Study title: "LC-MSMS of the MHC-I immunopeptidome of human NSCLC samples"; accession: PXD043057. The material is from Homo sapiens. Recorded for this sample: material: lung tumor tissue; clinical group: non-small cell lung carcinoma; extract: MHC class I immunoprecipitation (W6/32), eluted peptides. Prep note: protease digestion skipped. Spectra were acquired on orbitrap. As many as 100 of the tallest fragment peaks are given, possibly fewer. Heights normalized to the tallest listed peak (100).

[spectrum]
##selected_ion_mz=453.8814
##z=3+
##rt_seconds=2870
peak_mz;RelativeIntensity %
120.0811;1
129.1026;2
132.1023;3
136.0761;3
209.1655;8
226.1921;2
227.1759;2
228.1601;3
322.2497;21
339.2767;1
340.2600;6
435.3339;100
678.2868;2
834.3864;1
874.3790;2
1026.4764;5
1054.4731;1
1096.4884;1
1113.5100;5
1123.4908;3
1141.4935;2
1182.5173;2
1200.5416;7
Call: RENYDRGYSSL (90%)
Modified residues: none
Chemical formula: C57H86N18O21
Error: +0.6 ppm
Share of listed intensity explained: 10%
Cleavages seen: 4 of 10
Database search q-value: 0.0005
Organism: Homo sapiens
Observed mass: 1358.622 Da
Order not fixed by the main ion series: R1-D5, G7-Y8
Assignments: 132.1023 y1; 136.0761 immonium Y; 678.2868 b5; 834.3864 b6; 874.3790 b7-NH3; 1026.4764 a8; 1054.4731 b8; 1123.4908 b9-H2O